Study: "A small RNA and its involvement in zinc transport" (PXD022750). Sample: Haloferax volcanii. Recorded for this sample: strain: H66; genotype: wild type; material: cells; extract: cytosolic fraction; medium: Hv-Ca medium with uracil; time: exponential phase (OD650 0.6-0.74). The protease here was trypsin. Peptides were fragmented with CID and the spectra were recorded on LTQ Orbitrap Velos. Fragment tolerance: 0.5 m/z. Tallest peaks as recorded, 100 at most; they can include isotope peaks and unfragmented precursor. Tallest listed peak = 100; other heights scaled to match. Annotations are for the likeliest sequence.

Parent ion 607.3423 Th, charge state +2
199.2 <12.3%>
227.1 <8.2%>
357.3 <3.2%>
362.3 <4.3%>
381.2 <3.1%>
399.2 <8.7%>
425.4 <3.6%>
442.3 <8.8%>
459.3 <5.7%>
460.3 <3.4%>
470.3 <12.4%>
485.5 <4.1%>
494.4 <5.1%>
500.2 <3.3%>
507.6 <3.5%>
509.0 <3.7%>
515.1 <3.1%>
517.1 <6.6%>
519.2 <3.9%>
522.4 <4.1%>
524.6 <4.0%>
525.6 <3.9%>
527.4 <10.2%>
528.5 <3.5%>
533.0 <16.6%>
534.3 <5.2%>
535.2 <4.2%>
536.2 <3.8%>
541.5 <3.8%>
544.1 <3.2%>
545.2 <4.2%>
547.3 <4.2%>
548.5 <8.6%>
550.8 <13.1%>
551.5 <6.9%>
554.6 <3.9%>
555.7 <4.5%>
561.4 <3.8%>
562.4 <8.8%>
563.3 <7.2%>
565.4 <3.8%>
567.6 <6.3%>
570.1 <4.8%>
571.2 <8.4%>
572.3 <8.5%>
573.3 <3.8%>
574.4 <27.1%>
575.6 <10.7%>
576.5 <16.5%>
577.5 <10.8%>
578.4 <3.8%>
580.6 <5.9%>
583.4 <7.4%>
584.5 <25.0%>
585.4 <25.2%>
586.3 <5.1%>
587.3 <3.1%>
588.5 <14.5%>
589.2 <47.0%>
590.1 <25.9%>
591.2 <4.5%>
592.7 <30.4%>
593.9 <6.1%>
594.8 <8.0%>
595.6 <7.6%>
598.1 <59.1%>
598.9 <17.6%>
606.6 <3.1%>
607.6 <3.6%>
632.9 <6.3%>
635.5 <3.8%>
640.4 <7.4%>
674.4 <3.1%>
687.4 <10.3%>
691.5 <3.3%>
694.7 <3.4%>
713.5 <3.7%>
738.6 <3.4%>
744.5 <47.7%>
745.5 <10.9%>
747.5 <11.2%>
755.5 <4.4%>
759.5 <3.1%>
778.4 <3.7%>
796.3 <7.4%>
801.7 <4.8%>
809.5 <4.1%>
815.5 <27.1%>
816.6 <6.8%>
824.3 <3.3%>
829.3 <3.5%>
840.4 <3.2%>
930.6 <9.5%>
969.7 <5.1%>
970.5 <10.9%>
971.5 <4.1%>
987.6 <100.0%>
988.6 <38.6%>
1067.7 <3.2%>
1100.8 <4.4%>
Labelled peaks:
y5+ 459.3
y6+ +D 574.4
y7+ +L 687.4
y8+ +G 744.5
y9+ +A 815.5
y10+ +D 930.6
y11+ +G 987.6
y12++ +L 550.8
b2+ +LL 227.1
b4+ +GD 399.2
b5+ +A 470.3
b6+ +G 527.4
b7+ +L 640.4
b8+ +D 755.5
b12+ 1067.7
y11-NH3+ 970.5
b4-H2O+ 381.2
a2+ 199.2
a5+ or y5-NH3+ 442.3
precursor-H2O++ 598.1
b6+ isotope 528.5
y6+ isotope 575.6
y8+ isotope 745.5
y9+ isotope 816.6
y11-NH3+ isotope 971.5
y11+ isotope 988.6
Potential peptides: {"LLGDAGLDLAGAK": 0.99}
PTMs: none
Monoisotopic mass: 1212.6714 Da
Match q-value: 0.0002
Neutral mass: 1212.670 Da